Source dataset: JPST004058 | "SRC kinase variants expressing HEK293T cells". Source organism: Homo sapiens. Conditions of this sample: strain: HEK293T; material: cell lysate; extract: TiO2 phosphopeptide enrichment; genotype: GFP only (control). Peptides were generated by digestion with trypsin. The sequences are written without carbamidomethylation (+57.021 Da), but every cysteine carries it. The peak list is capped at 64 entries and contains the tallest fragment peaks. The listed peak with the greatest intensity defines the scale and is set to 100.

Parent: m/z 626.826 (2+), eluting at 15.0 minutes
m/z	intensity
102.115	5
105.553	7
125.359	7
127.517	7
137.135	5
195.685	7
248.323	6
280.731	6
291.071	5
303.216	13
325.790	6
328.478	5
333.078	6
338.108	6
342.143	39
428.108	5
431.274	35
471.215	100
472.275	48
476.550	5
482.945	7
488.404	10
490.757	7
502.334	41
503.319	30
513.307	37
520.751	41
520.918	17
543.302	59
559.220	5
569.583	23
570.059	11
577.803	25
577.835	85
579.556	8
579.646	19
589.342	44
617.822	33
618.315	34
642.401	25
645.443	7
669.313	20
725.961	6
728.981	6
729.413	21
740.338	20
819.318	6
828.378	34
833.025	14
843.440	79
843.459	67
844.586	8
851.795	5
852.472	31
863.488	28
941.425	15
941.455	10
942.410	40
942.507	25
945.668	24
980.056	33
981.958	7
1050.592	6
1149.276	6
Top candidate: VLVNS[Phospho]ASAQKR (0.60) or VLVNSAS[Phospho]AQKR (0.35)
The fragments leave the site open.
Protein: CLIP-associating protein 2 (CLASP2, O75122) | Residues: 483-493 | Taxon: Homo sapiens | Neutral mass: 1251.637 Da
Ions assigned, assuming the first: y2 = 303.216 | y3 = 431.274 | y8++ = 471.215 | y9++ = 520.751 | prec-H3PO4++ = 577.835 | y5 = 589.342 | prec-H2O++ = 617.822 | prec-NH3++ = 618.315 | y8-H3PO4 = 843.440 | y8 = 941.425 | y9-H3PO4 = 942.507